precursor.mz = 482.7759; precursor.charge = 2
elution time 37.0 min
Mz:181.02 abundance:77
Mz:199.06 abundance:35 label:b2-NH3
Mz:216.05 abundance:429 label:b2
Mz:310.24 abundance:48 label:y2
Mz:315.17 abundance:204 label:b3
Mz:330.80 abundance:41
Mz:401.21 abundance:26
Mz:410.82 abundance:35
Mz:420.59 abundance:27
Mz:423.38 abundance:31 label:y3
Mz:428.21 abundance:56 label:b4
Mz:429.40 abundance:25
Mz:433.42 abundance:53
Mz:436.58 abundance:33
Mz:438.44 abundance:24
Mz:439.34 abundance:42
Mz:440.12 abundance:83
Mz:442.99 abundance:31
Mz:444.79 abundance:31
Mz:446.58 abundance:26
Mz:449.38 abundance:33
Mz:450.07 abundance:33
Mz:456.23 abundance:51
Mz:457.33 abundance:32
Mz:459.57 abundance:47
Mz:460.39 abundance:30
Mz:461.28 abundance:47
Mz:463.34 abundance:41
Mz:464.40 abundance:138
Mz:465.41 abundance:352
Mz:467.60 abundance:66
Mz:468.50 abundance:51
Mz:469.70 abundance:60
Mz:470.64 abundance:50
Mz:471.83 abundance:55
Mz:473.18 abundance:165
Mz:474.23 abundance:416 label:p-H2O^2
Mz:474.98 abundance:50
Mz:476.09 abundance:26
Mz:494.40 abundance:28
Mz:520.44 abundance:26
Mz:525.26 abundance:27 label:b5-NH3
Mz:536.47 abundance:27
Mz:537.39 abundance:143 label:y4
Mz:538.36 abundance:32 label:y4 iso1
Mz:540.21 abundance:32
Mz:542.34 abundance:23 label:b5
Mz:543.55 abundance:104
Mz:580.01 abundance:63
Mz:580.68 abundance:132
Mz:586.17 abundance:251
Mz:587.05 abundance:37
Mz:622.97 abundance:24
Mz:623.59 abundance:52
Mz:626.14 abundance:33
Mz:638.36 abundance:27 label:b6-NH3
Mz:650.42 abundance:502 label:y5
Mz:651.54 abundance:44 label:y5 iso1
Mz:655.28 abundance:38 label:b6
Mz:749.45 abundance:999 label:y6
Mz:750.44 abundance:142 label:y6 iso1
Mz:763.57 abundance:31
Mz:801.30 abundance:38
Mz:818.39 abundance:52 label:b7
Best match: SQVINLYK 0.99
Mass error: -1.7 ppm
Matched intensity: 54%
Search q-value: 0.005
From protein: LYR motif-containing protein 5A (CGI_10018561, K1QUB7)
Location: 8-15
Order not shown by the fragments: S1-Q2

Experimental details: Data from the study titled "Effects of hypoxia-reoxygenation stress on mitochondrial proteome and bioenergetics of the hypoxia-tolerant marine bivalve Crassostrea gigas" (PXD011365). The sample analysed here came from Magallana gigas. Experimental condition: material: gill mitochondria. Proteins were subjected to digestion with trypsin. Fragmentation type: CID. The fragment scans are low resolution (about ±0.5 m/z).